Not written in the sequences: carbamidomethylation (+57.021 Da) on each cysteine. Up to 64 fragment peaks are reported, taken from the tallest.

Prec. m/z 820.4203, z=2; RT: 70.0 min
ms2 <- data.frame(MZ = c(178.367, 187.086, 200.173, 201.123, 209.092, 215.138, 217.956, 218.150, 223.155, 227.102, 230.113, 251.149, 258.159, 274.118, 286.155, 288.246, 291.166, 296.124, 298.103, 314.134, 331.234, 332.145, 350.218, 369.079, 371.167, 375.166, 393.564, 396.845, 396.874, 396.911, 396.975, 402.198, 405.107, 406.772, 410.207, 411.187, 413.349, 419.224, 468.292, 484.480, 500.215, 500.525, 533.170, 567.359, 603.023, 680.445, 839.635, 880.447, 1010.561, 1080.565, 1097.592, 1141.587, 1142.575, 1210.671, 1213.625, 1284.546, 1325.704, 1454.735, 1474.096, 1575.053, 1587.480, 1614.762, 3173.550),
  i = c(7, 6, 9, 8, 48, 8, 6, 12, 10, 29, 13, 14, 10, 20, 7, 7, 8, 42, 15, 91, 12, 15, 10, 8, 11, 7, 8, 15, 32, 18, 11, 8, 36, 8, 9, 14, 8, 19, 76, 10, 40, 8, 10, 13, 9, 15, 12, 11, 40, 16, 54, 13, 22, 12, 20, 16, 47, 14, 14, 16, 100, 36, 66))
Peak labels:
291.166	y3
419.224	y4
1141.587	y10
1325.704	y12
1454.735	y13
402.198	y4-NH3
298.103	b3-NH3
410.207	b4-H2O
411.187	b4-NH3
Putative IDs:
#1 QGELADSFFLIQSGK, 0.90
Modifications: none
Monoisotopic mass: 1638.8253 Da
Source protein: cGMP-dependent protein kinase 1 (cGK1, E7BBH9)
Taxon: Schistosoma mansoni
Measured neutral mass: 1638.826 Da
Stretches of unproven order: Q1-G2, L4-A5, D6-I11, S13-K15

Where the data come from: Sample: Schistosoma mansoni. Sample conditions: material: esophageal fragment of adult worm; time: adult, 45 days after mouse infection. The protease here was trypsin. The instrument used was Q Exactive HF.